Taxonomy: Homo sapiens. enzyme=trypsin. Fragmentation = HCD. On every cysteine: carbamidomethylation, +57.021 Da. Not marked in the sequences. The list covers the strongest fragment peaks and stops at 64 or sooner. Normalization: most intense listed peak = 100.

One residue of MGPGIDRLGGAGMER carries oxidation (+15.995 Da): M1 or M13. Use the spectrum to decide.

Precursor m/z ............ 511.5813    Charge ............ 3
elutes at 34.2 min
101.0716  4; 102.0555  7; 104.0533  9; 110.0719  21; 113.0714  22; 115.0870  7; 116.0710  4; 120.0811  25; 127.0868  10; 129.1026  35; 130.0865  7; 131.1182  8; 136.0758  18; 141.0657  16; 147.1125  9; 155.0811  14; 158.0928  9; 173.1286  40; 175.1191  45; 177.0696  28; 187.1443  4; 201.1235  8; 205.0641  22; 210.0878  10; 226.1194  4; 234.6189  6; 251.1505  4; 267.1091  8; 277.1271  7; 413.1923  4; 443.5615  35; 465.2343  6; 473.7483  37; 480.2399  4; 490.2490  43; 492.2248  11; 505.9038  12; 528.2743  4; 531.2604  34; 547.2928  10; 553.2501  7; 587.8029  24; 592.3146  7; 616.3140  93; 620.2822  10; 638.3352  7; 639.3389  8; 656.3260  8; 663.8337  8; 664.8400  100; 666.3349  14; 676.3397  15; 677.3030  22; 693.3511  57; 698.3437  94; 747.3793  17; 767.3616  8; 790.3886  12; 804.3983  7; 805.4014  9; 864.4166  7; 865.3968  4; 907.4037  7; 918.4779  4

A modification at M1 accounts for y12 2+ at 616.3140, y13 2+ at 664.8400 and y14 2+ at 693.3511, whereas one at M13 does not. M(ox)GPGIDRLGGAGMER, modified at M1.

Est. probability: 99%
Peaks accounted for:
- y13 2+, 664.84
- y12 2+, 616.31
- y14 2+, 693.35
- y1, 175.12
- precursor-CH4SO 3+, 490.25
- y9 2+, 473.75
- y13 3+, 443.56
- y10 2+, 531.26
- a2, 177.07
- y11 2+, 587.80
- y7, 677.30
- b2, 205.06
- b2-CH4SO, 141.07
- int. GP, 155.08
- precursor-NH3 3+, 505.90
- y8, 790.39
- y4, 492.22
- int. GP-CO, 127.09
- y6, 620.28
- y1-NH3, 158.09
- immonium M, 104.05
- y13-NH3 2+, 656.33
- immonium E, 102.06
- y9-NH3 2+, 465.23